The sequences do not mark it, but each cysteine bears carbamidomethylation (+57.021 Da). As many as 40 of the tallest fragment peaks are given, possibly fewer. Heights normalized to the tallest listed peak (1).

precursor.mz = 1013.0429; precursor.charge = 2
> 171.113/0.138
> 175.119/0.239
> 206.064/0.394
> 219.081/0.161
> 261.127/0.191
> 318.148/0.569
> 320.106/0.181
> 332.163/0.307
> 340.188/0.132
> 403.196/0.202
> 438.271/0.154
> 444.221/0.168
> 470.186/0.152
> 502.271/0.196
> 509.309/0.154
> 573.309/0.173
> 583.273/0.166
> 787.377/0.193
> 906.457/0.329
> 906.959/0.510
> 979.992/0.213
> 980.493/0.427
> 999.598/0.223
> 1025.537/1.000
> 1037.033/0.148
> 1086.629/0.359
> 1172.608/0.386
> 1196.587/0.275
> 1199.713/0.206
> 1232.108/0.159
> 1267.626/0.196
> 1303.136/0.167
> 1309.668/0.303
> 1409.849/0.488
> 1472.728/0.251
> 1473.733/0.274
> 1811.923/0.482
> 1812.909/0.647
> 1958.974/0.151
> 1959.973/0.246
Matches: {"EDAWNPILSGAATGGILALR": "probable, 90%"}
PTMs: none
Error: +1.1 ppm
Intensity explained: 13%
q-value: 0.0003
Protein's organism: Ectocarpus siliculosus
Neutral mass: 2024.071 Da
Explained peaks:
y15 1409.849
y12 1086.629
y1 175.119
y11 999.598
y13 1199.713

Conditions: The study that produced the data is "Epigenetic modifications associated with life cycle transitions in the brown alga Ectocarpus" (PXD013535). Sample: Ectocarpus siliculosus. Sample conditions: strain: Ec32; material: histones from isolated nuclei; extract: acid-extracted histones, SDS-PAGE gel band, protease digest. Cleavage enzyme: trypsin. Instrument: Q Exactive HF-X (fragmentation by HCD).